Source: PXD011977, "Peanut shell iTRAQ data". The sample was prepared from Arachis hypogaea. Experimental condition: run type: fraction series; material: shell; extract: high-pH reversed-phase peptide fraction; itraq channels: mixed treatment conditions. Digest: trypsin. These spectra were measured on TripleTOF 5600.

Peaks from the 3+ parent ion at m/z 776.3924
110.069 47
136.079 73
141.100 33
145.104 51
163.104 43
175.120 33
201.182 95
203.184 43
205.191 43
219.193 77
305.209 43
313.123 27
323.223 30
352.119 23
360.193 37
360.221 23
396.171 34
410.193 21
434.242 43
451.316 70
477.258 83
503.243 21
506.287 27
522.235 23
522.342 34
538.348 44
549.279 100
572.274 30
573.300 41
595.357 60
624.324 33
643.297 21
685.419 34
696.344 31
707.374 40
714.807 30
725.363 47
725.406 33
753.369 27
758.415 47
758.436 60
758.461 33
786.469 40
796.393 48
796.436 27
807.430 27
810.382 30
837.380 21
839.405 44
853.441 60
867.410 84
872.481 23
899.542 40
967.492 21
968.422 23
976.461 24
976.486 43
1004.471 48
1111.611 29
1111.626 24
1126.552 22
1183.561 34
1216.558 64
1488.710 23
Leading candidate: (+304.21)-EDFGGGHPDPN(+0.98)LTYAK(+304.21) (confidence 0.98)
Chemical formula: C90[13C]14H155N25[15N]2O33 | Backbone bonds with an ion: 11 of 15 | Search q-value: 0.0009 | Source protein: phosphoglucomutase (alpha-D-glucose-1,6-bisphosphate-dependent) (Ahy_A05g022320, A0A444Z2W0) | Position in protein: 260-275 | Species: Arachis hypogaea | Neutral mass: 2326.155 Da | Order not shown by the fragments: E1-D2, P8-D9, P10-N11, Y14-A15
Annotation:
110.069,imm. H
136.079,imm. Y
305.209,cleaved tag
451.316,y1
549.279,b2
685.419,y3
696.344,b3
714.807,b11++
753.369,b4
786.469,y4
807.430,y13-H2O++
810.382,b5
867.410,b6
899.542,y5
1004.471,b7
1111.626,y7
1216.558,b9